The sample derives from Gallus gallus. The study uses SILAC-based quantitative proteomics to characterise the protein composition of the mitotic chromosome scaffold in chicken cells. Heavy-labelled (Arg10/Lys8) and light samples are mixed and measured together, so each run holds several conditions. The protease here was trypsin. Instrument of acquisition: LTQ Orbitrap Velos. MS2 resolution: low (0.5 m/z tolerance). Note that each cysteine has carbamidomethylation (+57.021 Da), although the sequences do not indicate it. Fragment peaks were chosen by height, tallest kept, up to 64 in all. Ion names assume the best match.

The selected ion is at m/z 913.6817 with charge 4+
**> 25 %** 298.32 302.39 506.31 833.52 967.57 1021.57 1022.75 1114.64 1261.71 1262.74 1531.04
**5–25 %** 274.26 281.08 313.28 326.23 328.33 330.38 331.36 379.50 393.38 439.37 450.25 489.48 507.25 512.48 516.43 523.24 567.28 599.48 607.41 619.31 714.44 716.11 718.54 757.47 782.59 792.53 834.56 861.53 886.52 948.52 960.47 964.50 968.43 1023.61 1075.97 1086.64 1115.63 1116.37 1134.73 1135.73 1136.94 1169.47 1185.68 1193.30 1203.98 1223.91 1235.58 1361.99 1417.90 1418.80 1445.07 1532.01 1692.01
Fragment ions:
* 506.31 = y4
* 619.31 = y5 +L
* 718.54 = y6 +V
* 833.52 = y7 +D
* 964.50 = y8 +M
* 1021.57 = y9 +G
* 1134.73 = y10 +L
* 1445.07 = y25²⁺
* 607.41 = b11²⁺
* 1169.47 = b31³⁺
* 328.33 = y3-H2O
* 489.48 = y4-NH3
* 507.25 = y4 13C
* 834.56 = y7 13C
* 1135.73 = y10 13C
Possible peptides:
1. AIVDCGFEHPSEVQHECIPQAILGMDVLCQAK	90%
Molecular formula: C156H247N43O50S4
Calculated mass: 3650.6990 Da
Share of listed intensity explained: 24%
Cleavages seen: 10 of 31
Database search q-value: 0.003
Source protein: Spliceosome RNA helicase DDX39B (DDX39B, Q5ZHZ0)
Position in protein: 59-90
Protein's organism: Gallus gallus
Precursor neutral mass: 3650.698 Da
Order not fixed by the main ion series: A1-F7, E8-S11, E12-I22, C29-A31